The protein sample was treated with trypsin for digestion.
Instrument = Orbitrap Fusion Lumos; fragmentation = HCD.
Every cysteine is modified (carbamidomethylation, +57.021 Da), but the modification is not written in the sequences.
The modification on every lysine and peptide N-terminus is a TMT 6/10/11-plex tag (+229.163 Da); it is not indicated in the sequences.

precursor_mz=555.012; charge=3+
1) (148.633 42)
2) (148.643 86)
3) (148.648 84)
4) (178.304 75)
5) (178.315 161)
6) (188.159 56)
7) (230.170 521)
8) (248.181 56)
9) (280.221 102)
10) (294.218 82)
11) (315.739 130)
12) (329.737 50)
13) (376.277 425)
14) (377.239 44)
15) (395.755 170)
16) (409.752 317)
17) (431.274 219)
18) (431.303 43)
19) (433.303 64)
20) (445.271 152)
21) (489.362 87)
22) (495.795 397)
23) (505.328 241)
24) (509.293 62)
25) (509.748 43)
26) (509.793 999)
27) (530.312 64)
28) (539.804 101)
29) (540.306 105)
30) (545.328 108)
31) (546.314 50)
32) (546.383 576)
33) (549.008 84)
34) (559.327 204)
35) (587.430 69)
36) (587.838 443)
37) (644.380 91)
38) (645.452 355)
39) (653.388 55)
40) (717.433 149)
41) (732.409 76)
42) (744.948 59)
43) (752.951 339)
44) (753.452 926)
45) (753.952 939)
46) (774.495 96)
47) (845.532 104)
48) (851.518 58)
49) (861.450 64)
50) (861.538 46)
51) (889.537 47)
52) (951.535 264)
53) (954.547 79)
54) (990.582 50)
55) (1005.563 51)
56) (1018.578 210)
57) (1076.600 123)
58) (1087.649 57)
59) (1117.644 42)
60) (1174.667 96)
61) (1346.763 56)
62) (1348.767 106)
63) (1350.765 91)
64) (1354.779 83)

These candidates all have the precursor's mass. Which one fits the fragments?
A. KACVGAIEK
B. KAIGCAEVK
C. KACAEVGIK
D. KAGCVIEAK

C

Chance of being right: 99%
Peaks accounted for: 376.28 is y1, 489.36 is y2, 546.38 is y3, 645.45 is y4, 774.50 is y5, 845.53 is y6, 1005.56 is y7, 1076.60 is y8, 587.43 is b1, 294.22 is b1²⁺, 329.74 is b2²⁺, 409.75 is b3²⁺, 889.54 is b4, 445.27 is b4²⁺, 1018.58 is b5, 509.79 is b5²⁺, 1117.64 is b6, 559.33 is b6²⁺, 1174.67 is b7, 587.84 is b7²⁺, 644.38 is b8²⁺, 861.54 is a4, 990.58 is a5, 549.01 is p-H2O³⁺, 230.17 is intact tag